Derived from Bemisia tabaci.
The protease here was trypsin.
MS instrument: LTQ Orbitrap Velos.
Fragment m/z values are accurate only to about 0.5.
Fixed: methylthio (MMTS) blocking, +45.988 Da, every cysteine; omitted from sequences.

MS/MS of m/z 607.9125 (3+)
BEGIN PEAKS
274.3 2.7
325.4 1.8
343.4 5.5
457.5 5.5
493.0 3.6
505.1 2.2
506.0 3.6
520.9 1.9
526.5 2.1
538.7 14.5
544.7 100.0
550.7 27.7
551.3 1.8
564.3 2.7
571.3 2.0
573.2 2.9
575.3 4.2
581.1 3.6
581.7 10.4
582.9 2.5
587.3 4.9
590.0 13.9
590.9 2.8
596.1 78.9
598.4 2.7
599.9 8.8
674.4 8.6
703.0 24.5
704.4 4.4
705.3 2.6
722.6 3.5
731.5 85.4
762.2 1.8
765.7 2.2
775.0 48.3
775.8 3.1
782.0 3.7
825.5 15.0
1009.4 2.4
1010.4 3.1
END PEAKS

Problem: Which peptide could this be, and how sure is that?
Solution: GDTSGGCGTTGSHYNPHK (prob. 99%)

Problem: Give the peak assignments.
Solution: {"y11++": 599.9, "y12++": 674.4, "y13++": 703.0, "y14++": 731.5, "y15++": 775.0, "y16++": 825.5, "y16+++": 550.7, "y16-H2O+++": 544.7, "b12-H2O": 1009.4, "b12-H2O++": 505.1}

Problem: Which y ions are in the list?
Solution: y11, y12, y13, y14, y15 and y16.